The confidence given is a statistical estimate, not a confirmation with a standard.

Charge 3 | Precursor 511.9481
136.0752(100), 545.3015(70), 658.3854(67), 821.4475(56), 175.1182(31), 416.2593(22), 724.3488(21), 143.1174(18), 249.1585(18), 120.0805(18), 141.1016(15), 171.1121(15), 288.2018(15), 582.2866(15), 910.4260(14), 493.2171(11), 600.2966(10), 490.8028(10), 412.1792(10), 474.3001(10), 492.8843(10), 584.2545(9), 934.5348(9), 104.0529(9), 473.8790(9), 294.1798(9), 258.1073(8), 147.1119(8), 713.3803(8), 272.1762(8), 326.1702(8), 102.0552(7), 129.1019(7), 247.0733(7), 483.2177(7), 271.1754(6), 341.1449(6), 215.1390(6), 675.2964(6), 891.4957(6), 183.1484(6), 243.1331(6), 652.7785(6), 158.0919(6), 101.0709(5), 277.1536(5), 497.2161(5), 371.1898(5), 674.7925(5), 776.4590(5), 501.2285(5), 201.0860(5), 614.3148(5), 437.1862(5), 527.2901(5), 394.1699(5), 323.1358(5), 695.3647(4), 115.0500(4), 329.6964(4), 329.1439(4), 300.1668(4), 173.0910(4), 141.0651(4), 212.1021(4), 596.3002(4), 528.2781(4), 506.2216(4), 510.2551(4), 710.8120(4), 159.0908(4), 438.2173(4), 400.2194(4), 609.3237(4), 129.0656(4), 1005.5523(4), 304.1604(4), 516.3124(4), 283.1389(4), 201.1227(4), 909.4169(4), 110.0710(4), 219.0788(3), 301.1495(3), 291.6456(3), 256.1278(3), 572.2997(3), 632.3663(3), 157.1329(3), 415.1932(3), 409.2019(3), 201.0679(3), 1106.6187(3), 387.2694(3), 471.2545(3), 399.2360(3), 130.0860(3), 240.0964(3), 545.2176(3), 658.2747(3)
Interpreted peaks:
- immonium Q, 101.07
- immonium E, 102.06
- internal GA, 129.07
- immonium Y, 136.08
- a2, 143.12
- y1-NH3, 158.09
- b2, 171.11
- internal AT, 173.09
- y1, 175.12
- internal AE, 201.09
- internal IE-CO, 215.14
- internal EQ-H2O, 240.10
- internal IE, 243.13
- internal LY-CO, 249.16
- internal EQ, 258.11
- y2-NH3, 271.18
- internal LY, 277.15
- y2, 288.20
- internal GATA, 301.15
- internal AEGA, 329.14
- y5++, 329.70
- internal IEQ, 371.19
- y3-NH3, 399.24
- y3, 416.26
- y4-H2O, 527.29
- y4-NH3, 528.28
- y4, 545.30
- a7, 572.30
- b7-H2O, 582.29
- b7, 600.30
- y11-NH3++, 609.32
- y5, 658.39
- b8-H2O, 695.36
- b8, 713.38
- y6, 821.45
- y7, 934.53
- y9, 1106.62
Candidate: VAEGATALYIEQIR, probability 99%
Calculated mass: 1532.8199 Da
Precursor error: +1.7 ppm
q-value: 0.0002
Neutral mass: 1532.822 Da

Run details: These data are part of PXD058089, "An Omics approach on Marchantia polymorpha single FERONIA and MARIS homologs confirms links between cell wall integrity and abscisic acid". Sampled organism(s): Marchantia polymorpha. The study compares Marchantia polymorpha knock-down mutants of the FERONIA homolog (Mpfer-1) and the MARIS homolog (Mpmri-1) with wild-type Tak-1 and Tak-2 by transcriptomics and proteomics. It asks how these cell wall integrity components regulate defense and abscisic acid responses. Sample conditions: run type: fraction series; material: thallus with rhizoids; pooled conditions: Tak-1, Tak-2, Mpfer-1, Mpmri-1; extract: strong cation exchange fractionation; fraction: SCX fraction 7. Proteolysis: trypsin. How were the spectra acquired? On Q Exactive Plus, using HCD.